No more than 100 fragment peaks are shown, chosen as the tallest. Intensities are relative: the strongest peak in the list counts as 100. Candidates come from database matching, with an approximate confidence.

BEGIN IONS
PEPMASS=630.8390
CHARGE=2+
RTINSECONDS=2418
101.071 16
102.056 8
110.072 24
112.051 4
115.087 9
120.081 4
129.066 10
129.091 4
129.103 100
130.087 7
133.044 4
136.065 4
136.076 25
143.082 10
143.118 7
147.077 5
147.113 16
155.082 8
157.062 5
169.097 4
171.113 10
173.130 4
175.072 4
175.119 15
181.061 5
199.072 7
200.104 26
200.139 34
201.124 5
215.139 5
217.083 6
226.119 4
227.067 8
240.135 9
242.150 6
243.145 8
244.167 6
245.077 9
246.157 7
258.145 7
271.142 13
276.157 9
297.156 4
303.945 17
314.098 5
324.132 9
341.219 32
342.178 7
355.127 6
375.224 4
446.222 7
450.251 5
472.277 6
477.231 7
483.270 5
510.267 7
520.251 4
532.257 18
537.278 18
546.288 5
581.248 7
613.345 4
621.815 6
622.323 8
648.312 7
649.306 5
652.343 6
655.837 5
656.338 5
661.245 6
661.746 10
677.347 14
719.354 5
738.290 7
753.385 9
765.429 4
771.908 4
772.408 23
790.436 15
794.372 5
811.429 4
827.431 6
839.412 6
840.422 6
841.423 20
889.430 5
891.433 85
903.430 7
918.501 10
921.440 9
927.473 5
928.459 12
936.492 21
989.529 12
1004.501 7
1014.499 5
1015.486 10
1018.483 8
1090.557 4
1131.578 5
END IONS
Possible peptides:
1) AAGAAQLTVNSEK at M+1 (strong)
Mods: none; Molecular formula: C52H90N16O20; Monoisotopic mass: 1258.6517 Da; Observed mass: 1259.663 Da (M+1 peak); Residues the ladder does not order: T8-V9, N10-S11
What each peak is: y1-H2O = 129.103, b3 = 200.104, Q immonium = 101.071, y1 = 147.113, y7 = 790.436, y6 = 677.347, b4 = 271.142, y9 = 989.529, y8 = 918.501, b2 = 143.082, y2 = 276.157, a2 = 115.087, a4 = 243.145, precursor-NH3^2 M+1 = 622.323, E immonium = 102.056, b5 = 342.178, y4 = 477.231, y2-H2O = 258.145, y1-NH3 = 130.087, precursor-NH3^2 = 621.815, b9-H2O = 765.429
Probable co-eluting peptide: GIAKPASADFQR, 2+, precursor 630.84. Ions: b2 = 171.113, y1 = 175.119, b3 = 242.150, y3 = 450.251, b9 = 811.429, y8 = 891.433

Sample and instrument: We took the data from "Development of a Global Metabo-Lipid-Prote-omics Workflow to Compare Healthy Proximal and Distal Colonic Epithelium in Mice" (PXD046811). The biological material was derived from Mus musculus. Protease used: trypsin. Data were collected with HCD fragmentation on Q Exactive HF-X.